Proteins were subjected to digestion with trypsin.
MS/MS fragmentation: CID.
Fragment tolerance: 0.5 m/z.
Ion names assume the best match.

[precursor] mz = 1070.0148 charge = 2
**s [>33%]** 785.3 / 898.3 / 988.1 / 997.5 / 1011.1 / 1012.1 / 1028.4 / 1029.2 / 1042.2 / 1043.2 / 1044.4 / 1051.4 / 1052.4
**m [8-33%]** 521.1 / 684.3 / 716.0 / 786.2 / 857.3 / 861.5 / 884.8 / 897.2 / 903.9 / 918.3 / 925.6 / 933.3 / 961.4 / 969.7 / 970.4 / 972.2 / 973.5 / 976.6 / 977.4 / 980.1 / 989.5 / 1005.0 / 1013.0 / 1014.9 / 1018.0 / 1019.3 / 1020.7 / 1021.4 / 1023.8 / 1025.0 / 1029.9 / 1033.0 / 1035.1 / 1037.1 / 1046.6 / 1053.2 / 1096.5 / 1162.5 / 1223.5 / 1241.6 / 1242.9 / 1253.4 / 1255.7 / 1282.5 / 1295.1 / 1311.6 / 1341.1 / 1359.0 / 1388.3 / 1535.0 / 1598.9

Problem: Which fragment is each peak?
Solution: 521.1 is y4, 684.3 is y5, 785.3 is y6, 857.3 is b8, 898.3 is y7, 997.5 is y8, 1096.5 is y9, 1223.5 is b12-H2O, 1241.6 is b12, 1282.5 is y11

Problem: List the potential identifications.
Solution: LIAEC(+57.02)QAADAVVLTYAC(+57.02)DR [high]